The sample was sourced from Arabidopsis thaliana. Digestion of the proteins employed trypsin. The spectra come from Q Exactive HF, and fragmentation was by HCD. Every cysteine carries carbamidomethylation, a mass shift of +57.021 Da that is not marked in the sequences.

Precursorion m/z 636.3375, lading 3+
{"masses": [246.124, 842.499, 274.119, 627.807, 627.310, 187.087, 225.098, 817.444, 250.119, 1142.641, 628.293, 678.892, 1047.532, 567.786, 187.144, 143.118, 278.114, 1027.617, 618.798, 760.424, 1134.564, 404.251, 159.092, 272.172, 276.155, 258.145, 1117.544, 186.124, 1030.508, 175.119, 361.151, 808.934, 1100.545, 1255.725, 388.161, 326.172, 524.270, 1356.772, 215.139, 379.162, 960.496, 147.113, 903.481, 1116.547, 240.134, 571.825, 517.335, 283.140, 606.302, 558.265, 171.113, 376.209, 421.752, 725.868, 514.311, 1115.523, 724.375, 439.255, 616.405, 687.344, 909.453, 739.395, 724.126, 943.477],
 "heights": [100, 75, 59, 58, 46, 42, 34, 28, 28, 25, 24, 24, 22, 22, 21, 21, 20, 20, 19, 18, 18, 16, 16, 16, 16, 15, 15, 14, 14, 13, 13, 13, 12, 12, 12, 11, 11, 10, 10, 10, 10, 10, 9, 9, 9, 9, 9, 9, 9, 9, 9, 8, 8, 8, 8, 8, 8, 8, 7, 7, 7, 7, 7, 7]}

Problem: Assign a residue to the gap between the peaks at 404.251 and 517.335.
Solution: The two peaks differ by 113.084; this matches leucine or isoleucine (L/I), residue mass 113.084.

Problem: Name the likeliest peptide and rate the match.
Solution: SWNYTLDGKPEVIKEK
Confidence: firm, 99%

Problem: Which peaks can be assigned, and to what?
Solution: a2 at 246.12, y7 at 842.50, b2 at 274.12, y14²⁺ at 817.44, int NY-CO at 250.12, y10 at 1142.64, y12²⁺ at 678.89, int TL-CO at 187.14, int NY at 278.11, y9 at 1027.62, y13²⁺ at 760.42, y3 at 404.25, immonium W at 159.09, y2 at 276.16, y2-H2O at 258.15, int GK at 186.12, int NYT-H2O at 361.15, y14-NH3²⁺ at 808.93, y11 at 1255.73, b3 at 388.16, int PEV at 326.17, y12 at 1356.77, int TL at 215.14, int NYT at 379.16, y1 at 147.11, y10²⁺ at 571.83, y4 at 517.34, y7²⁺ at 421.75, y9²⁺ at 514.31, int PEVI at 439.26, y5 at 616.41

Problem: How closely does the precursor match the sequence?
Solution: Compared with the calculated m/z (636.3352), the error amounts to +3.7 ppm.

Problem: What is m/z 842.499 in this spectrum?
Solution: Identity of m/z 842.499: y7 - the last 7 residues (PEVIKEK), charge 1+.